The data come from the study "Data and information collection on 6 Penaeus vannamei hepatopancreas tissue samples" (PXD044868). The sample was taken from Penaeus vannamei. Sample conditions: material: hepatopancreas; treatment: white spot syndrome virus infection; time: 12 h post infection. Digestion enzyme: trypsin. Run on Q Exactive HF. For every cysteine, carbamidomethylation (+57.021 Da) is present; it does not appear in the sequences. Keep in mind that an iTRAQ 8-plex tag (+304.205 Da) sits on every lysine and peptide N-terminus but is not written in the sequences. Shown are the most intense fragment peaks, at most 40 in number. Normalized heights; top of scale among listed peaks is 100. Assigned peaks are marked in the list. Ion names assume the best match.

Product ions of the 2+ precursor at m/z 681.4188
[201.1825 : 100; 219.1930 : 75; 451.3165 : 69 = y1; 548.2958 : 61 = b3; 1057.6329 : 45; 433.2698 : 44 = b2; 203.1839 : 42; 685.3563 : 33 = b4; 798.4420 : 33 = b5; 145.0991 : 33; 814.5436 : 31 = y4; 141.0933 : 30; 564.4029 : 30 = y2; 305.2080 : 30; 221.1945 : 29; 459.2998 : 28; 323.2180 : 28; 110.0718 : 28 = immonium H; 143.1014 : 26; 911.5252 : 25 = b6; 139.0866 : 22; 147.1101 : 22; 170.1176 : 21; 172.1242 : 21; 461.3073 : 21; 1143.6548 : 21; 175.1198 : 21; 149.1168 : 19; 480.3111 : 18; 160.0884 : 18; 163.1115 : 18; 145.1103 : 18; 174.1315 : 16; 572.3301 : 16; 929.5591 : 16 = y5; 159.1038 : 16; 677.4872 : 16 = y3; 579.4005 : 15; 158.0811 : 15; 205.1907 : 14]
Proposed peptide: AGDHLLK (98%)
Modifications: only the fixed ones; Elemental formula: C47[13C]14H104N16[15N]2O16; Calculated mass: 1360.8288 Da; Error: -4.2 ppm; Share of listed intensity explained: 33%; Bonds covered: 5 of 6; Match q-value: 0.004; Protein: Trypsin (C7M84_022083, A0A3R7QZG8); Residues: 135-141; Protein's organism: Penaeus vannamei; Residues the ladder does not order: A1-G2